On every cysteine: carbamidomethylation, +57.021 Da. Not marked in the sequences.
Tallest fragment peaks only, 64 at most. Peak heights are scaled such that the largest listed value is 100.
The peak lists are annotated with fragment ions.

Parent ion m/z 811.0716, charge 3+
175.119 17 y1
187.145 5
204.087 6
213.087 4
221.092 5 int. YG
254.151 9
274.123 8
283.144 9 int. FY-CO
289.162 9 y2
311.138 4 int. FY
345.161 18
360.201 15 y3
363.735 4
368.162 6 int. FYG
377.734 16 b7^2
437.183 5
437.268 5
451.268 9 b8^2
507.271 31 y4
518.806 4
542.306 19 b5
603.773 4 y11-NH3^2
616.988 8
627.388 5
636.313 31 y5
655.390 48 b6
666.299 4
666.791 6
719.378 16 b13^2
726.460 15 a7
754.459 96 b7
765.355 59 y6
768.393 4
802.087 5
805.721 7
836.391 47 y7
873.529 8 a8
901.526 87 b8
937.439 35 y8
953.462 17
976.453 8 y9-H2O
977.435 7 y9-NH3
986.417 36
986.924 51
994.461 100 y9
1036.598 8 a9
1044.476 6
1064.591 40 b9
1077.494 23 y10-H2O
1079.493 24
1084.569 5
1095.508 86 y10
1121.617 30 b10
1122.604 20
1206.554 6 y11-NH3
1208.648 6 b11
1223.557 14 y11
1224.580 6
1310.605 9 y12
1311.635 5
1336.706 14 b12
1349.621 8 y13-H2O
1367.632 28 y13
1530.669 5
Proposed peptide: TGRNIIVFYGSQTGTAEEFANR
Conf.: 99%
Alternative assignments: none close
Chemical formula: C106H163N31O35; Monoisotopic mass: 2430.1928 Da; Explained intensity: 77%; Backbone bonds with an ion: 17 of 21; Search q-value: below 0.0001; Protein: NADPH--cytochrome P450 reductase (Por, P37040); Protein positions: 76-97; Neutral mass: 2430.193 Da

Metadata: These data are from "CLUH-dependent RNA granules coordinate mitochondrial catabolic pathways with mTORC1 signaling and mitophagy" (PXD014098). The sample material stems from Mus musculus. Experimental condition: material: primary hepatocytes; genotype: liver-specific Cluh knockout. enzyme=trypsin. How were the spectra acquired? On Q Exactive, using HCD.